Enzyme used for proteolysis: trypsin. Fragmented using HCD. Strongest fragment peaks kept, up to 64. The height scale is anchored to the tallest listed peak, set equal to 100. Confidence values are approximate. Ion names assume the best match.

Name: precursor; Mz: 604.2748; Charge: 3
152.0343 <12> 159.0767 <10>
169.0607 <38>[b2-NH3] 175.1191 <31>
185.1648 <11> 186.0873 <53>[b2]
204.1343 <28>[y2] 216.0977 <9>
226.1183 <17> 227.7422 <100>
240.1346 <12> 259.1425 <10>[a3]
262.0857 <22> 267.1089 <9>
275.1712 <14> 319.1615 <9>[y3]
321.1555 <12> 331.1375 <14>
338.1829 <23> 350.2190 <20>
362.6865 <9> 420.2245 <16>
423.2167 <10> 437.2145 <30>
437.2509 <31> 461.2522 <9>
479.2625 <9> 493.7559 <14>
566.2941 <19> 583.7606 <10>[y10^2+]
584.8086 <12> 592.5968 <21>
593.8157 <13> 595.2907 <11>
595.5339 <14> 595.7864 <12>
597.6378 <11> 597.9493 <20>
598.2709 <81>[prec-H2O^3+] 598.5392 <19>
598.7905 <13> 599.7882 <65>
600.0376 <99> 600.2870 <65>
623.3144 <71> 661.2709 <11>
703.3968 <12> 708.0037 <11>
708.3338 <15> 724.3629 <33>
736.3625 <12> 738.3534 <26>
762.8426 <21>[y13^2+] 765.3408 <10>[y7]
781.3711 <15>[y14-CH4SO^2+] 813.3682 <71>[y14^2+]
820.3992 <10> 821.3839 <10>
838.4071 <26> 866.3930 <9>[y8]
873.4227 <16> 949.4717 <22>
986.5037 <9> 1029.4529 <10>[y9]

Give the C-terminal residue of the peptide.
K, lysine.

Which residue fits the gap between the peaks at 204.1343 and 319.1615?
A residue mass of 115.0269, that of aspartate (D), matches the observed gap of 115.0272.

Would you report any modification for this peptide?
Yes. What should be reported: carbamidomethylation on C4 and oxidation on M11.

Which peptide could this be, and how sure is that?
GQTC[Carbamidomethyl]VVHYTGM[Oxidation]LEDGK
Confidence: 0.99
Further peaks fit a co-eluting peptide: VLHEAEGHIVTC[Carbamidomethyl]ETNTGEVYR (4+, m/z 604.29): 175.1191 is y1, 338.1829 is y2, 350.2190 is b3, 437.2509 is y3, 479.2625 is b4, 566.2941 is y4, 623.3144 is y5, 724.3629 is y6, 736.3625 is b7, 838.4071 is y7, 873.4227 is b8, 986.5037 is b9